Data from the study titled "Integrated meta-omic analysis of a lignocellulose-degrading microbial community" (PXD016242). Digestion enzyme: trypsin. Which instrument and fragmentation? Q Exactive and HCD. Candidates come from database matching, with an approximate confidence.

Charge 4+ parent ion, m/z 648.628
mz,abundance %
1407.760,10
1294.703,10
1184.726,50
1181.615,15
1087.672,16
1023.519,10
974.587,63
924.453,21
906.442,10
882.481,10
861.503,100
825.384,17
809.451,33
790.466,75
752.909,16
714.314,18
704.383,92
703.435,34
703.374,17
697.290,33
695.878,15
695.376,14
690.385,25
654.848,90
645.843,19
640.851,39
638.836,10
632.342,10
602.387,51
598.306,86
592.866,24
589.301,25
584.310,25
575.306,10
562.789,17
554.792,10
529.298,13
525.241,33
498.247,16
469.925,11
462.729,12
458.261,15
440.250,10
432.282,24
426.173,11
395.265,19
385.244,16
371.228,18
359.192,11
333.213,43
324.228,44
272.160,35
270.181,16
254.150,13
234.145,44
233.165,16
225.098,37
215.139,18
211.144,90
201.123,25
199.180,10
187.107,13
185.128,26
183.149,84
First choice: HSSGGVGDKVSLAIVPLLASTGLVVSK
Confidence: 99%
Mods: none | Elemental formula: C115H199N31O36 | Monoisotopic mass: 2590.4694 Da | Matched intensity: 83% | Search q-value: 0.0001 | Organism: Coprothermobacter proteolyticus | Neutral mass: 2590.483 Da
Interpreted peaks: 183.15 = internal PL-CO, 185.13 = internal LA, 187.11 = internal VS, 201.12 = internal SL, 211.14 = internal PL, 225.10 = b2, 234.15 = y2, 254.15 = internal SLA-H2O, 270.18 = internal GLV, 272.16 = internal SLA, 324.23 = internal PLL, 333.21 = y3, 359.19 = internal STGL, 371.23 = internal VSLA, 385.24 = internal SLAI, 395.27 = internal PLLA, 426.17 = b5, 432.28 = y4, 462.73 = b10++, 469.93 = b15+++, 525.24 = b6, 562.79 = b12++, 589.30 = b13-H2O++, 592.87 = y12++, 598.31 = b13++, 602.39 = y6, 645.84 = b14-H2O++, 654.85 = b14++, 695.38 = b15-H2O++, 695.88 = b15-H2O++ isotope, 697.29 = b8, 703.44 = y7, 704.38 = b15++, 752.91 = b16++, 790.47 = y8, 809.45 = b17++, 825.38 = b9, 861.50 = y9, 906.44 = b10-H2O, 924.45 = b10, 974.59 = y10, 1087.67 = y11, 1184.73 = y12, 1407.76 = b15